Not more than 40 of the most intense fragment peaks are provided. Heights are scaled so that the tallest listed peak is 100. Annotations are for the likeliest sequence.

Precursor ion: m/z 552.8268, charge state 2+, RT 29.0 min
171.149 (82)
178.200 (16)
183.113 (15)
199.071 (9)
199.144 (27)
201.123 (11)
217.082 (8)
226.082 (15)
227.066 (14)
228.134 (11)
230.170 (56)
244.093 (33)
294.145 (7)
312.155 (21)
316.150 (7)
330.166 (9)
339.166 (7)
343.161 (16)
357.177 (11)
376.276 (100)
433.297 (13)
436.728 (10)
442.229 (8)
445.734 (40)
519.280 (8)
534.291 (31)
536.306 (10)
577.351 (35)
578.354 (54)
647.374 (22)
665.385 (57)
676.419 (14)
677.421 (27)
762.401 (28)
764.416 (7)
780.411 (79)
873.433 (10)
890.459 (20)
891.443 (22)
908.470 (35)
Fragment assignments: 376.276 y1, 230.170 tag ion, 577.351 y4, 312.155 b3-H2O, 183.113 b2-H2O, 676.419 y5, 433.297 y2, 201.123 b2, 330.166 b3, 316.150 int SEV
Peptide: LSEVVGSGK(tmt) [confident]
Modified residues: a TMT 6/10/11-plex tag on K9; Molecular formula: C45[13C]4H86N11[15N]O16; Error: +0.1 ppm; Intensity explained: 28%; Backbone bonds with an ion: 6 of 8; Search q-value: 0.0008; Organism: Mus musculus; Stretches of unproven order: L1-S2, G6-S7

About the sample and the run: Sample source (organism): Mus musculus. The sample: run type: fraction series; material: liver; genotype: Hlcs floxed; time: 24 h fasted; tmt mix: eGFP-injected control and iCre-injected Hlcs liver knockout; fraction: 19. The protease used was trypsin. Data were collected with HCD fragmentation on Orbitrap Fusion Lumos.